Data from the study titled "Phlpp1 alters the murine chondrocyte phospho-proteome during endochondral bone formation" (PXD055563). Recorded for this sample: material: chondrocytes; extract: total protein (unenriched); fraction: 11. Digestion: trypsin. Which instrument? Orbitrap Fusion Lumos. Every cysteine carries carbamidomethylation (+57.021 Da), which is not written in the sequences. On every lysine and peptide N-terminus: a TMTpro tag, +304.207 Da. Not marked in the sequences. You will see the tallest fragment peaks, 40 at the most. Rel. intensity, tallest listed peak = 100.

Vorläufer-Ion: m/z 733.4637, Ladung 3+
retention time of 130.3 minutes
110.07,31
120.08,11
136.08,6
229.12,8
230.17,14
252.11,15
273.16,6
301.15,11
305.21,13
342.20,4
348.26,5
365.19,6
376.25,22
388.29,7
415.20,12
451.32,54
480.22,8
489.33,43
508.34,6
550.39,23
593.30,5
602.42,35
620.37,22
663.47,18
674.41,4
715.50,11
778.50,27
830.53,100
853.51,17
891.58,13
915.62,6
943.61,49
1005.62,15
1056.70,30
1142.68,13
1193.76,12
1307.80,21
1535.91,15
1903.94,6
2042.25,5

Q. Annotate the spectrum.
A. 451.32 [y1+], 550.39 [y2+], 663.47 [y3+], 778.50 [y4+], 891.58 [y5+], 1005.62 [y6+], 1142.68 [y7+], 376.25 [b1+], 489.33 [b2+], 602.42 [b3+], 715.50 [b4+], 830.53 [b5+], 943.61 [b6+], 1056.70 [b7+], 1193.76 [b8+], 1307.80 [b9+], 1535.91 [b11+], 348.26 [a1+], 915.62 [a6+], 229.12 [int. LD], 252.11 [int. HN], 342.20 [int. ILD], 365.19 [int. IHN], 480.22 [int. HNID], 110.07 [imm(H)], 305.21 [whole tag]

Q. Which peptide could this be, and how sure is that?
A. ALILDIIHNIDIVK
P(correct): 99%
Next best: none in contention

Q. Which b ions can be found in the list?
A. b1, b2, b3, b4, b5, b6, b7, b8, b9 and b11.

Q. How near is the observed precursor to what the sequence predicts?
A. The error is -0.1 ppm, given a calculated m/z of 733.4638.

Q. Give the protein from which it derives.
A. Cytoplasmic dynein 2 heavy chain 1 (Dync2h1, Q45VK7), residues 1598 to 1611.

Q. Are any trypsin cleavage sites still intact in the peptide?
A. Missed sites: 0.